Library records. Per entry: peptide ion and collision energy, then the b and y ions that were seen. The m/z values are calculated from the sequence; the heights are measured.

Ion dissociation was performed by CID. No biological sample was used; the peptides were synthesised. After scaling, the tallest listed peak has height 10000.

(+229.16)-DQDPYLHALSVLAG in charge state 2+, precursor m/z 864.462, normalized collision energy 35
• (345.197,133) [b(1)+]
• (549.775,1200) [b(7)++]
• (585.293,1866) [b(8)++]
• (588.283,3066) [b(3)+]
• (628.338,267) [y(12)++]
• (641.835,5068) [b(9)++]
• (685.335,3066) [b(4)+]
• (692.367,133) [y(13)++]
• (734.885,2134) [b(11)++]
• (767.441,267) [y(8)+]
• (791.427,10000) [b(12)++]
• (826.946,9468) [b(13)++]
• (848.399,267) [b(5)+]
• (961.483,1067) [b(6)+]
• (1098.542,533) [b(7)+]
• (1140.641,800) [y(11)+]
• (1169.579,400) [b(8)+]
• (1282.663,133) [b(9)+]

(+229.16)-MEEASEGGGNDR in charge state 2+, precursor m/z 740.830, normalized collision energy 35
• (290.146,300) [y(2)+]
• (352.652,200) [y(7)++]
• (361.211,2700) [b(1)+]
• (404.189,200) [y(3)+]
• (461.210,400) [y(4)+]
• (490.253,5098) [b(2)+]
• (518.232,700) [y(5)+]
• (575.253,10000) [y(6)+]
• (619.296,7500) [b(3)+]
• (690.333,4700) [b(4)+]
• (704.296,1000) [y(7)+]
• (777.365,3701) [b(5)+]
• (791.328,2600) [y(8)+]
• (862.365,6401) [y(9)+]
• (906.408,8501) [b(6)+]
• (963.429,2100) [b(7)+]
• (991.408,4500) [y(10)+]
• (1020.451,1600) [b(8)+]
• (1077.472,1200) [b(9)+]
• (1120.450,3799) [y(11)+]
• (1191.515,1100) [b(10)+]
• (1306.542,8101) [b(11)+]

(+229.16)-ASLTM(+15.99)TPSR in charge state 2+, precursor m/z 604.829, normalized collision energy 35
• (175.119,1951) [y(1)+]
• (230.629,9023) [y(4)++]
• (262.151,732) [y(2)+]
• (301.207,5610) [b(1)+]
• (304.147,488) [y(5)++]
• (354.671,732) [y(6)++]
• (359.204,5366) [y(3)+]
• (388.239,4878) [b(2)+]
• (411.213,1219) [y(7)++]
• (454.729,1464) [y(8)++]
• (460.251,3660) [y(4)+]
• (501.323,7319) [b(3)+]
• (708.334,4146) [y(6)+]
• (749.406,4146) [b(5)+]
• (821.419,2683) [y(7)+]
• (850.454,10000) [b(6)+]
• (908.451,6099) [y(8)+]
• (947.507,488) [b(7)+]
• (1034.539,3901) [b(8)+]

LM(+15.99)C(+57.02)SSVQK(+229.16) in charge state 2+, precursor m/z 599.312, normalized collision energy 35
• (261.127,1400) [b(2)+]
• (376.276,5898) [y(1)+]
• (421.157,1100) [b(3)+]
• (469.252,2000) [y(6)++]
• (504.334,10000) [y(2)+]
• (508.189,1100) [b(4)+]
• (542.770,2000) [y(7)++]
• (603.403,300) [y(3)+]
• (690.435,2800) [y(4)+]
• (694.290,2500) [b(6)+]
• (777.467,2900) [y(5)+]
• (822.348,1899) [b(7)+]
• (937.497,7100) [y(6)+]

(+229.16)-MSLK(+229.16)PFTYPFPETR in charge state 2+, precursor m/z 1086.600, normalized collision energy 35
• (361.211,1000) [b(1)+]
• (448.243,1200) [b(2)+]
• (455.227,200) [y(7)++]
• (502.262,700) [y(4)+]
• (561.327,1000) [b(3)+]
• (579.285,300) [y(9)++]
• (632.380,700) [b(7)++]
• (649.330,200) [y(5)+]
• (713.912,1300) [b(8)++]
• (746.383,3799) [y(6)+]
• (762.438,600) [b(9)++]
• (835.973,900) [b(10)++]
• (862.982,1200) [y(12)++]
• (906.498,3501) [y(13)++]
• (909.446,1899) [y(7)+]
• (918.585,10000) [b(4)+]
• (949.020,100) [b(12)++]
• (999.544,1300) [b(13)++]
• (1010.494,1300) [y(8)+]
• (1015.637,300) [b(5)+]
• (1157.563,300) [y(9)+]
• (1162.706,1000) [b(6)+]
• (1254.615,8198) [y(10)+]
• (1263.754,1100) [b(7)+]
• (1426.817,1400) [b(8)+]
• (1611.873,500) [y(11)+]
• (1670.938,700) [b(10)+]
• (1724.957,300) [y(12)+]
• (1811.989,500) [y(13)+]
• (1897.033,300) [b(12)+]
• (1998.081,300) [b(13)+]

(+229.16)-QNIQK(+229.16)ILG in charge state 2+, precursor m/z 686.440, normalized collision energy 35
• (330.236,300) [y(4)++]
• (358.229,900) [b(1)+]
• (472.272,900) [b(2)+]
• (535.840,5000) [b(5)++]
• (585.356,900) [b(3)+]
• (592.382,10000) [b(6)++]
• (648.924,8599) [b(7)++]
• (659.465,700) [y(4)+]
• (713.414,800) [b(4)+]
• (787.524,1000) [y(5)+]
• (900.608,600) [y(6)+]
• (1014.651,1300) [y(7)+]

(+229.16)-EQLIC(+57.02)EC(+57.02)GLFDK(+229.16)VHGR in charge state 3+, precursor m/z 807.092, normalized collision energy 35
• (232.140,263) [y(2)+]
• (359.213,3157) [b(1)+]
• (369.199,1842) [y(3)+]
• (413.266,10000) [y(5)++]
• (468.268,1316) [y(4)+]
• (470.780,526) [y(6)++]
• (487.271,3948) [b(2)+]
• (544.314,1316) [y(7)++]
• (600.355,5791) [b(3)+]
• (629.367,2368) [y(9)++]
• (709.382,7368) [y(10)++]
• (713.440,6841) [b(4)+]
• (773.904,4473) [y(11)++]
• (825.526,3948) [y(5)+]
• (853.919,3684) [y(12)++]
• (873.470,2632) [b(5)+]
• (910.461,4211) [y(13)++]
• (940.553,1842) [y(6)+]
• (967.003,2106) [y(14)++]
• (976.505,6313) [b(12)++]
• (1002.513,4473) [b(6)+]
• (1026.039,6313) [b(13)++]
• (1031.032,1842) [y(15)++]
• (1087.621,3157) [y(7)+]
• (1094.568,2896) [b(14)++]
• (1123.079,6313) [b(15)++]
• (1162.543,1053) [b(7)+]
• (1200.705,263) [y(8)+]
• (1219.565,1578) [b(8)+]
• (1257.727,1053) [y(9)+]
• (1332.649,1053) [b(9)+]
• (1417.757,263) [y(10)+]
• (1479.717,526) [b(10)+]
• (1546.800,263) [y(11)+]
• (1594.744,5527) [b(11)+]
• (1706.830,526) [y(12)+]

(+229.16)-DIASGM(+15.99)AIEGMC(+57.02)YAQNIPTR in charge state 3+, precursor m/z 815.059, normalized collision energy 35
• (345.197,2106) [b(1)+]
• (373.219,10000) [y(3)+]
• (458.281,1053) [b(2)+]
• (486.303,3159) [y(4)+]
• (529.318,1579) [b(3)+]
• (600.346,2632) [y(5)+]
• (616.350,1053) [b(4)+]
• (655.803,527) [y(11)++]
• (673.372,1053) [b(5)+]
• (720.324,1579) [y(12)++]
• (728.405,3686) [y(6)+]
• (776.866,2106) [y(13)++]
• (799.442,7371) [y(7)+]
• (820.407,527) [b(6)+]
• (885.902,527) [y(15)++]
• (891.444,1579) [b(7)+]
• (914.413,527) [y(16)++]
• (957.929,1579) [y(17)++]
• (962.505,1579) [y(8)+]
• (1004.528,4213) [b(8)+]
• (1049.990,2106) [y(19)++]
• (1122.536,1579) [y(9)+]
• (1133.571,2106) [b(9)+]
• (1190.592,527) [b(10)+]
• (1321.633,1053) [b(11)+]

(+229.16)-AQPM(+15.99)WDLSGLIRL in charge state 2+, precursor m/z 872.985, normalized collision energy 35
• (301.207,1250) [b(1)+]
• (429.266,3750) [b(2)+]
• (771.509,10000) [y(7)+]
• (807.437,5000) [b(12)++]
• (974.460,5000) [b(6)+]
• (1316.703,3750) [y(11)+]

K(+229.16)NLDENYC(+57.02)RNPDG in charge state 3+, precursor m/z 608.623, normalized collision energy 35
• (288.119,1200) [y(3)+]
• (350.713,200) [b(4)++]
• (402.162,200) [y(4)+]
• (415.234,300) [b(5)++]
• (441.182,300) [y(7)++]
• (472.308,800) [b(2)+]
• (498.204,300) [y(8)++]
• (553.788,1000) [b(7)++]
• (558.263,700) [y(5)+]
• (562.725,400) [y(9)++]
• (585.392,400) [b(3)+]
• (620.238,100) [y(10)++]
• (633.803,800) [b(8)++]
• (700.419,400) [b(4)+]
• (711.854,1200) [b(9)++]
• (718.294,1100) [y(6)+]
• (768.875,10000) [b(10)++]
• (829.462,200) [b(5)+]
• (881.357,300) [y(7)+]
• (943.505,100) [b(6)+]
• (995.400,100) [y(8)+]

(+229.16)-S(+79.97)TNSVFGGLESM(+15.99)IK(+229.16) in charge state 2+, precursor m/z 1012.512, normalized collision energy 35
• (376.276,8901) [y(1)+]
• (397.169,1400) [b(1)+]
• (489.360,2800) [y(2)+]
• (498.216,600) [b(2)+]
• (511.791,500) [y(7)++]
• (540.302,500) [y(8)++]
• (612.259,1500) [b(3)+]
• (613.836,1500) [y(9)++]
• (636.395,1600) [y(3)+]
• (663.370,500) [y(10)++]
• (699.291,1200) [b(4)+]
• (706.886,900) [y(11)++]
• (723.427,5801) [y(4)+]
• (763.908,1000) [y(12)++]
• (798.360,1400) [b(5)+]
• (814.432,900) [y(13)++]
• (852.470,3301) [y(5)+]
• (945.428,10000) [b(6)+]
• (965.554,8599) [y(6)+]
• (1002.450,300) [b(7)+]
• (1022.575,1700) [y(7)+]
• (1059.471,1000) [b(8)+]
• (1079.597,5698) [y(8)+]
• (1172.555,1899) [b(9)+]
• (1226.665,6499) [y(9)+]
• (1301.598,3000) [b(10)+]
• (1325.734,1700) [y(10)+]
• (1388.630,1200) [b(11)+]
• (1412.766,1899) [y(11)+]
• (1526.809,600) [y(12)+]
• (1535.665,400) [b(12)+]
• (1627.856,1400) [y(13)+]
• (1648.749,1300) [b(13)+]

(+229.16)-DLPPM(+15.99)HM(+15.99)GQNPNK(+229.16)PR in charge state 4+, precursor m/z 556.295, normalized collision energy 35
• (345.197,1305) [b(1)+]
• (458.281,1740) [b(2)+]
• (468.744,870) [b(6)++]
• (475.252,1740) [y(10)+++]
• (524.264,10000) [y(11)+++]
• (541.817,1305) [y(7)++]
• (570.328,2610) [y(8)++]
• (588.966,435) [y(13)+++]
• (626.661,1740) [y(14)+++]
• (643.845,1740) [y(9)++]
• (651.003,435) [b(13)+++]
• (712.375,1305) [y(10)++]
• (799.422,435) [b(5)+]

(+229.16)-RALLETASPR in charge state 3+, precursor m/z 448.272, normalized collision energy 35
• (175.119,1100) [y(1)+]
• (193.639,1000) [b(1)++]
• (215.624,800) [y(4)++]
• (229.158,1000) [b(2)++]
• (266.148,200) [y(5)++]
• (272.172,2600) [y(2)+]
• (285.700,1100) [b(3)++]
• (342.242,1700) [b(4)++]
• (359.204,2300) [y(3)+]
• (386.271,200) [b(1)+]
• (387.211,100) [y(7)++]
• (406.763,9199) [b(5)++]
• (430.241,3999) [y(4)+]
• (443.753,300) [y(8)++]
• (457.308,1899) [b(2)+]
• (479.272,800) [y(9)++]
• (492.806,4199) [b(7)++]
• (531.289,7900) [y(5)+]
• (536.322,10000) [b(8)++]
• (570.393,500) [b(3)+]
• (584.848,1700) [b(9)++]
• (660.331,3201) [y(6)+]
• (683.477,400) [b(4)+]
• (773.415,700) [y(7)+]
• (812.519,400) [b(5)+]
• (886.499,300) [y(8)+]
• (913.567,100) [b(6)+]
• (957.536,200) [y(9)+]